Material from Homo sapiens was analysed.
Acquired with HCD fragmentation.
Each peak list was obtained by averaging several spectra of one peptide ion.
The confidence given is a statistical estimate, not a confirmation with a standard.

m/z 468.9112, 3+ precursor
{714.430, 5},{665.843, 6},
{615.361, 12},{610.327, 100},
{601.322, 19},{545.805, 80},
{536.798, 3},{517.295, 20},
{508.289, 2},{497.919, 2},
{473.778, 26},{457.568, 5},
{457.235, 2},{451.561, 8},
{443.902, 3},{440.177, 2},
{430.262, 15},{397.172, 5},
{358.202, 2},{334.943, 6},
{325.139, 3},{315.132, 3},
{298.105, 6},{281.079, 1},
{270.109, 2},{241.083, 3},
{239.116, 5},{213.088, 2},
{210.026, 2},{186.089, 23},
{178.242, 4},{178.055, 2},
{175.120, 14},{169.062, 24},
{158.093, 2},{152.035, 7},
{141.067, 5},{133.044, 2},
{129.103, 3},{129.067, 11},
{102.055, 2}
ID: GQEGSSGAVSTRIR, probability 0.90
PTMs: none | Backbone bonds with an ion: 6 of 13
Annotation:
immonium E 102.06
internal-GA 129.07
a2 158.09
b2-17 169.06
y1 175.12
b2 186.09
b3-17 298.11
b3 315.13
y8^2 430.26
y9^2 473.78
y10-18^2 508.29
y10^2 517.30
y11-18^2 536.80
y11^2 545.81
y12-18^2 601.32
y12^2 610.33
y5-17 615.36
y13-17^2 665.84
y6-17 714.43